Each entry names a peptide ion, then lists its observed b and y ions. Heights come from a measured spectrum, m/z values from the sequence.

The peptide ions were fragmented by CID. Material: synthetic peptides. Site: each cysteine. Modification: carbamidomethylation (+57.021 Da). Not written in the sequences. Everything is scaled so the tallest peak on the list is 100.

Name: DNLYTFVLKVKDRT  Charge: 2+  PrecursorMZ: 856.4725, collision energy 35
```text
[276.167,18] [y2]
[343.161,12] [b3]
[391.194,11] [y3]
[430.272,1] [y7^2]
[479.806,1] [y8^2]
[506.225,3] [b4]
[519.289,28] [y4]
[553.340,6] [y9^2]
[597.332,2] [b10^2]
[603.864,15] [y10^2]
[607.272,6] [b5]
[618.357,43] [y5]
[661.379,1] [b11^2]
[685.396,33] [y11^2]
[741.938,15] [y12^2]
[746.452,52] [y6]
[754.341,6] [b6]
[798.959,100] [y13^2]
[853.409,1] [b7]
[859.536,10] [y7]
[958.604,40] [y8]
[966.493,6] [b8]
[1094.588,2] [b9]
[1105.673,43] [y9]
[1193.656,15] [b10]
[1206.720,52] [y10]
[1321.751,5] [b11]
[1369.784,18] [y11]
[1436.778,14] [b12]
[1482.868,1] [y12]
[1592.880,1] [b13]
```

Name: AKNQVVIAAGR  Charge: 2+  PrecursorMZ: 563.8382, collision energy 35
```text
[175.119,3] [y1]
[200.139,17] [b2]
[232.140,5] [y2]
[244.153,1] [y5^2]
[271.158,1] [b5^2]
[303.178,11] [y3]
[314.182,7] [b3]
[343.221,1] [y7^2]
[374.215,32] [y4]
[377.235,1] [b7^2]
[407.251,5] [y8^2]
[442.241,6] [b4]
[464.272,6] [y9^2]
[487.299,45] [y5]
[528.320,15] [y10^2]
[541.309,26] [b5]
[586.367,80] [y6]
[640.378,15] [b6]
[685.436,42] [y7]
[753.462,16] [b7]
[813.494,32] [y8]
[824.499,5] [b8]
[895.536,9] [b9]
[927.537,100] [y9]
[952.557,1] [b10]
```

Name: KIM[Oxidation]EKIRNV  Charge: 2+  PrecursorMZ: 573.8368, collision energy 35
```text
[232.129,2] [y2]
[242.186,6] [b2]
[251.161,1] [y4^2]
[315.208,1] [y5^2]
[379.730,2] [y6^2]
[388.230,25] [y3]
[389.222,6] [b3]
[453.247,66] [y7^2]
[458.276,27] [b7^2]
[501.314,45] [y4]
[509.789,100] [y8^2]
[515.297,50] [b8^2]
[518.264,10] [b4]
[629.409,38] [y5]
[646.359,10] [b5]
[758.452,30] [y6]
[759.443,15] [b6]
[905.487,34] [y7]
[915.544,2] [b7]
[1018.571,14] [y8]
[1029.587,1] [b8]
```

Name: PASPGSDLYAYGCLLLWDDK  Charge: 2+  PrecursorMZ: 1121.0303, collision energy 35
```text
[353.182,1] [b4]
[377.167,20] [y3]
[410.203,2] [b5]
[497.235,3] [b6]
[563.246,81] [y4]
[612.262,19] [b7]
[676.330,68] [y5]
[677.329,21] [y11^2]
[725.346,12] [b8]
[789.414,34] [y6]
[815.403,1] [y13^2]
[888.410,27] [b9]
[902.498,22] [y7]
[916.432,2] [y15^2]
[944.943,2] [y16^2]
[959.447,33] [b10]
[1062.529,19] [y8]
[1072.504,4] [y19^2]
[1119.550,1] [y9]
[1122.510,1] [b11]
[1179.532,6] [b12]
[1282.614,100] [y10]
[1339.562,6] [b13]
[1353.651,96] [y11]
[1452.646,10] [b14]
[1516.714,69] [y12]
[1565.730,28] [b15]
[1629.798,35] [y13]
[1678.815,29] [b16]
[1744.825,12] [y14]
[1831.857,5] [y15]
[1864.894,11] [b17]
[1888.879,4] [y16]
[1979.921,16] [b18]
[1985.931,16] [y17]
```

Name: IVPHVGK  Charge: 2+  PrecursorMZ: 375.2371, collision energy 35
```text
[147.113,1] [y1]
[204.134,1] [y2]
[213.160,48] [b2]
[220.634,1] [y4^2]
[269.161,20] [y5^2]
[303.203,1] [y3]
[310.213,1] [b3]
[318.695,1] [y6^2]
[440.262,1] [y4]
[447.271,1] [b4]
[537.314,100] [y5]
[546.340,1] [b5]
[603.361,1] [b6]
[636.383,1] [y6]
```

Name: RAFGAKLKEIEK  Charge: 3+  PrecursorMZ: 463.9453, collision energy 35
```text
[147.113,9] [y1]
[188.111,1] [b3^2]
[195.123,1] [y3^2]
[228.146,1] [b2]
[252.140,1] [b5^2]
[276.155,3] [y2]
[316.187,2] [b6^2]
[323.692,2] [y5^2]
[372.729,28] [b7^2]
[375.214,3] [b3]
[380.234,18] [y6^2]
[389.239,11] [y3]
[432.235,9] [b4]
[436.777,14] [b8^2]
[444.282,13] [y7^2]
[479.800,1] [y8^2]
[501.298,17] [b9^2]
[503.272,35] [b5]
[508.311,1] [y9^2]
[518.282,18] [y4]
[557.840,19] [b10^2]
[581.845,1] [y10^2]
[617.364,4] [y11^2]
[622.362,100] [b11^2]
[631.367,99] [b6]
[646.377,28] [y5]
[744.452,11] [b7]
[759.461,21] [y6]
[872.547,3] [b8]
[887.556,1] [y7]
[958.593,1] [y8]
[1001.589,1] [b9]
[1015.615,1] [y9]
[1114.673,1] [b10]
```

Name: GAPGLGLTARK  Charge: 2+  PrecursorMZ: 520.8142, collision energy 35
```text
[147.113,1] [y1]
[226.119,1] [b3]
[283.140,1] [b4]
[303.214,1] [y2]
[323.206,1] [y6^2]
[374.251,1] [y3]
[379.748,1] [y7^2]
[396.224,4] [b5]
[408.259,1] [y8^2]
[447.761,7] [b10^2]
[453.246,1] [b6]
[456.785,100] [y9^2]
[475.299,3] [y4]
[492.303,3] [y10^2]
[566.330,1] [b7]
[588.383,2] [y5]
[645.404,12] [y6]
[667.377,1] [b8]
[738.414,1] [b9]
[758.488,2] [y7]
[815.510,2] [y8]
[894.516,1] [b10]
[912.562,3] [y9]
[983.600,1] [y10]
```

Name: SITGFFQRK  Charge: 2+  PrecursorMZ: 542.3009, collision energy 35
```text
[201.123,6] [b2]
[289.674,1] [y4^2]
[302.171,4] [b3]
[303.214,5] [y2]
[359.193,1] [b4]
[363.208,5] [y5^2]
[391.719,12] [y6^2]
[431.272,7] [y3]
[442.243,100] [y7^2]
[469.248,1] [b8^2]
[498.785,5] [y8^2]
[506.261,3] [b5]
[578.341,19] [y4]
[653.329,1] [b6]
[725.409,8] [y5]
[781.388,1] [b7]
[782.431,21] [y6]
[883.478,34] [y7]
[937.489,4] [b8]
[996.562,1] [y8]
```

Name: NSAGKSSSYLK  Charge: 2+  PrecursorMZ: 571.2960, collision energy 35
```text
[202.082,23] [b2]
[260.197,14] [y2]
[273.119,18] [b3]
[273.138,18] [b6^2]
[299.166,1] [y5^2]
[330.141,12] [b4]
[360.170,1] [b8^2]
[406.729,6] [y7^2]
[423.260,12] [y3]
[435.240,15] [y8^2]
[458.236,13] [b5]
[470.759,100] [y9^2]
[510.292,18] [y4]
[514.275,61] [y10^2]
[545.268,26] [b6]
[597.324,20] [y5]
[632.300,5] [b7]
[684.356,94] [y6]
[719.332,6] [b8]
[812.451,24] [y7]
[869.473,98] [y8]
[882.395,32] [b9]
[940.510,48] [y9]
[995.479,45] [b10]
[1027.542,3] [y10]
```

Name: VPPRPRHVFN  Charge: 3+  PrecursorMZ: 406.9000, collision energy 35
```text
[133.061,2] [y1]
[197.128,6] [b2]
[274.171,1] [b5^2]
[280.129,1] [y2]
[352.222,1] [b6^2]
[379.198,1] [y3]
[385.209,1] [y6^2]
[420.751,1] [b7^2]
[450.282,1] [b4]
[463.259,1] [y7^2]
[470.285,3] [b8^2]
[511.786,100] [y8^2]
[516.257,1] [y4]
[543.820,15] [b9^2]
[547.335,1] [b5]
[560.312,22] [y9^2]
[703.436,1] [b6]
[769.410,1] [y6]
```

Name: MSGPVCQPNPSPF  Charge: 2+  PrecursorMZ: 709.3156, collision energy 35
```text
[219.080,1] [b2]
[263.139,44] [y2]
[276.101,2] [b3]
[350.171,4] [y3]
[373.154,1] [b4]
[447.224,19] [y4]
[472.222,15] [b5]
[561.267,8] [y5]
[632.253,43] [b6]
[658.320,39] [y6]
[760.312,29] [b7]
[786.378,48] [y7]
[857.364,3] [b8]
[946.409,33] [y8]
[971.407,27] [b9]
[1045.477,2] [y9]
[1068.460,2] [b10]
[1142.530,7] [y10]
[1155.492,100] [b11]
[1199.551,1] [y11]
[1252.545,1] [b12]
[1286.583,1] [y12]
```

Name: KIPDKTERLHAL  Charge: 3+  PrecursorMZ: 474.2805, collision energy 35
```text
[132.102,1] [y1]
[170.123,1] [b3^2]
[203.139,1] [y2]
[227.145,1] [y4^2]
[242.186,3] [b2]
[291.684,1] [b5^2]
[305.195,1] [y5^2]
[339.239,1] [b3]
[340.198,1] [y3]
[342.208,1] [b6^2]
[369.716,1] [y6^2]
[420.240,1] [y7^2]
[453.282,2] [y4]
[454.266,3] [b4]
[484.288,7] [y8^2]
[484.780,4] [b8^2]
[541.322,1] [b9^2]
[541.801,1] [y9^2]
[582.361,3] [b5]
[590.328,100] [y10^2]
[609.851,3] [b10^2]
[645.370,7] [b11^2]
[646.870,26] [y11^2]
[683.409,1] [b6]
[738.426,1] [y6]
[812.451,1] [b7]
[839.473,1] [y7]
[967.568,1] [y8]
[968.552,1] [b8]
[1081.636,1] [b9]
[1082.595,1] [y9]
[1179.648,1] [y10]
```